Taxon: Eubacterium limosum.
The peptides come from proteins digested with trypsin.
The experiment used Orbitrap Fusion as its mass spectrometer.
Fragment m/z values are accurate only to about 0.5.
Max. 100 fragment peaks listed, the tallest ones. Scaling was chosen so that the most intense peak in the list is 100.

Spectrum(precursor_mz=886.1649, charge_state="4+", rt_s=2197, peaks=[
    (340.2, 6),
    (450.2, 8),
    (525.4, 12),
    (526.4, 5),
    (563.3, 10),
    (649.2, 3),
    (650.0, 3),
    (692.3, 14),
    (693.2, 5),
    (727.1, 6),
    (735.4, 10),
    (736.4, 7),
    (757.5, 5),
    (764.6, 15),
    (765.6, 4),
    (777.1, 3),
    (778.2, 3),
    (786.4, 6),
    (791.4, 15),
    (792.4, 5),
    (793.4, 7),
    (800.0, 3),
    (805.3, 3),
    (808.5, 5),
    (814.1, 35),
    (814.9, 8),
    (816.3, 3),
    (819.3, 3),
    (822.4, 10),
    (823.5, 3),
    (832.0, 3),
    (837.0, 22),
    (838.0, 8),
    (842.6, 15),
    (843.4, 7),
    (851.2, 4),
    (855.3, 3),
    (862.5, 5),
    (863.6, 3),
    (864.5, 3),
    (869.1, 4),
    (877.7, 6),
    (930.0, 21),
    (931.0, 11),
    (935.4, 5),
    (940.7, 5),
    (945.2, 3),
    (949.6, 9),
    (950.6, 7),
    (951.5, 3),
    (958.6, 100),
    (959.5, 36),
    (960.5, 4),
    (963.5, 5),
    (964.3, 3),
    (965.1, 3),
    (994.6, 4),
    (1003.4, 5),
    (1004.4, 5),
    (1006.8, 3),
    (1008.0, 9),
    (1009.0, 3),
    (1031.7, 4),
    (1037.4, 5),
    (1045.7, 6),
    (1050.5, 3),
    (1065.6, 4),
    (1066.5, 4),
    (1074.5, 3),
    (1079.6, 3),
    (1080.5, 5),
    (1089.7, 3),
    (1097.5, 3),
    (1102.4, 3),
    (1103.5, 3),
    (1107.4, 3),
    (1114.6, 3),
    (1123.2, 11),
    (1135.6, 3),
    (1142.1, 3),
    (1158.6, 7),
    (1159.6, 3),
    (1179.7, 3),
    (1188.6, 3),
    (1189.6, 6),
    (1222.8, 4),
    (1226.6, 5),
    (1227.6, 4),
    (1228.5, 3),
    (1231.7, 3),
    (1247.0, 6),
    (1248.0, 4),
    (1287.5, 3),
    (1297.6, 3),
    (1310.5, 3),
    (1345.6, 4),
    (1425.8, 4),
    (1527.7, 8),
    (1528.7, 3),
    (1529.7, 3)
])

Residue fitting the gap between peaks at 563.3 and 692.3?
Observed difference: 129.0. Matching residue: glutamate (E). Residue mass: 129.0.

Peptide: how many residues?
The peptide has 34 residues.

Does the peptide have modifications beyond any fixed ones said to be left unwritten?
Yes. To report: carbamidomethylation on C32.

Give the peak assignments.
958.6 → y18++
814.1 → b16++
837.0 → y15++
930.0 → y17++
842.6 → b17++
791.4 → y6+
764.6 → b15++
692.3 → y5+
525.4 → b6+
1123.2 → y21++
735.4 → b8+
822.4 → b9+
563.3 → y4+
1008.0 → y19++
949.6 → y18-H2O++
450.2 → y3+
1527.7 → b15+
1158.6 → y22++
340.2 → b3+
792.4 → y6+ isotope
526.4 → b6+ isotope
963.5 → y8+
862.5 → y7+
693.2 → y5+ isotope
1226.6 → b12+
935.4 → b19++
1227.6 → b12+ isotope
1065.6 → y20++
1103.5 → y10-H2O+
1079.6 → b11+
964.3 → y8+ isotope
1528.7 → b15+ isotope
1297.6 → b13+
823.5 → b9+ isotope
1050.5 → y9+

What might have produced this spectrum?
IIIGGAPISQEFADDVGADGYSEDASTAVELC(cam)DR
Confidence: 99%

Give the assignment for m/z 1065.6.
m/z 1065.6 corresponds to y20++, i.e. the last 20 residues (DVGADGYSEDASTAVELCDR), charge 2+.